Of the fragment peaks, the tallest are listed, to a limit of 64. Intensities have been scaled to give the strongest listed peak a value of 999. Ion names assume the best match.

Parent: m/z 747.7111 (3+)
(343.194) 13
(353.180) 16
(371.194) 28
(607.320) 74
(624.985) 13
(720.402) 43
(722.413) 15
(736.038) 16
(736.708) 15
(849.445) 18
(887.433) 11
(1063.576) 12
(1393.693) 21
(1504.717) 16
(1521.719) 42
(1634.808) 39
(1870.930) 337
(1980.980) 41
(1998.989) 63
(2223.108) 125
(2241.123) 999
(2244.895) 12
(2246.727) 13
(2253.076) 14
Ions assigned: 343.194 = a3 | 353.180 = b3-H2O | 371.194 = b3 | 607.320 = y5 | 720.402 = y6 | 849.445 = y7 | 887.433 = y15++ | 1063.576 = y8 | 1393.693 = y11 | 1521.719 = b13 | 1634.808 = b14 | 1870.930 = y16 | 1980.980 = y17-H2O | 1998.989 = y17 | 2241.123 = p
Interpretation: ELQPGSHVQSDK(hib)EIDAFVR - 40%
Measured neutral mass: 2240.111 Da

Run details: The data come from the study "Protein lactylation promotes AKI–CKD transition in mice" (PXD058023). Species: Mus musculus. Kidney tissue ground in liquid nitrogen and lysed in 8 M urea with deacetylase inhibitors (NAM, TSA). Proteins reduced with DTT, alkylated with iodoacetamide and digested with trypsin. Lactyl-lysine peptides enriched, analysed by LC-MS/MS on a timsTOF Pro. Sample details: material: kidney. Digestion enzyme: trypsin. The mass spectrometer was timsTOF Pro. These are deconvoluted peaks, so an ion of higher charge, the precursor included, can appear at its 1+ m/z.